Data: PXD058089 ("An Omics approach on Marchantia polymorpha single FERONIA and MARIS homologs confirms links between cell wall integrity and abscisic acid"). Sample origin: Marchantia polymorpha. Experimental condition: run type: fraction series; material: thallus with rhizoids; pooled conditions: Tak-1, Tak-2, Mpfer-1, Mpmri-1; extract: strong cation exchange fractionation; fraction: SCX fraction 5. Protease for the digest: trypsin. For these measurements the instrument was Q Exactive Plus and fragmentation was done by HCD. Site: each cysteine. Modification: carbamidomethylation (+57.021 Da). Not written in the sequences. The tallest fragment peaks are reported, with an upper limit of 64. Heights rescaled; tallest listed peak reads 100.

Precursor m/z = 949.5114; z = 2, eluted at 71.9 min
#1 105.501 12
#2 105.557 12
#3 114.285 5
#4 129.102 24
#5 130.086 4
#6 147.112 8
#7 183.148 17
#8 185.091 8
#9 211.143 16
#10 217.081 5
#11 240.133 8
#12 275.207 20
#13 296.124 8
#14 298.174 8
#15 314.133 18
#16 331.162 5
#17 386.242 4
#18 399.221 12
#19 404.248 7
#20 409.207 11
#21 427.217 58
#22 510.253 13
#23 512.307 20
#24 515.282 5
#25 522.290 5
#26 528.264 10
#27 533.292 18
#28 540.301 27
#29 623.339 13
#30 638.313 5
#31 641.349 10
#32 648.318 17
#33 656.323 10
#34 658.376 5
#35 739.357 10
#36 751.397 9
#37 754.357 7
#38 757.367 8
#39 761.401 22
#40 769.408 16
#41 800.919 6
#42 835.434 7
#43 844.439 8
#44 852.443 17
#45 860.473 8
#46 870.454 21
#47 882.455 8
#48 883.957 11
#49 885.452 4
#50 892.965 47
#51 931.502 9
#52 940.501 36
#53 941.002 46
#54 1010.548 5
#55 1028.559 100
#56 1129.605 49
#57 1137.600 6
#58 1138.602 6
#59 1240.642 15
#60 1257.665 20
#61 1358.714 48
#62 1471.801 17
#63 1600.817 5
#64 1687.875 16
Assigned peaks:
y1+ +K	147.112
y2+ +K	275.207
y3+ +E	404.248
y4+ +E	533.292
y5+ +D	648.318
y6+ +L	761.401
y7+ +V	860.473
y8+ +A	931.502
y9+ +P	1028.559
y10+ +T	1129.605
y11+ +Q	1257.665
y12+ +T	1358.714
y13+ +L	1471.801
y14++ +E	800.919
y15+ +S	1687.875
y15++	844.439
y16++ +P	892.965
b2+ +LP	211.143
b3+ +S	298.174
b4+ +E	427.217
b5+ +L	540.301
b6+ +T	641.349
b7+ +Q	769.408
b8+ +T	870.454
y1-H2O+	129.102
y1-NH3+	130.086
y3-H2O+	386.242
y4-H2O+	515.282
y9-H2O+	1010.548
y11-NH3+	1240.642
y15-H2O++	835.434
y16-H2O++	883.957
b4-H2O+	409.207
b5-H2O+	522.290
b6-H2O+	623.339
b7-H2O+	751.397
b8-H2O+	852.443
a2+	183.148
a4+	399.221
a5+	512.307
p-H2O++	940.501
p-NH3++	941.002
internal PS	185.091
internal SE	217.081
internal PSE-H2O	296.124
internal PSE	314.133
internal TQT	331.162
internal PSELT	528.264
internal PSELTQ	656.323
Possible sequences:
  LPSELTQTPAVLDEEKK: very high, 99%
Mods: none; Chemical formula: C83H140N20O30; Calculated mass: 1897.0044 Da; Error: +2.0 ppm; Intensity explained: 89%; Cleavages seen: 16 of 16; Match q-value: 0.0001; Precursor neutral mass: 1897.008 Da; Order taken from the database: none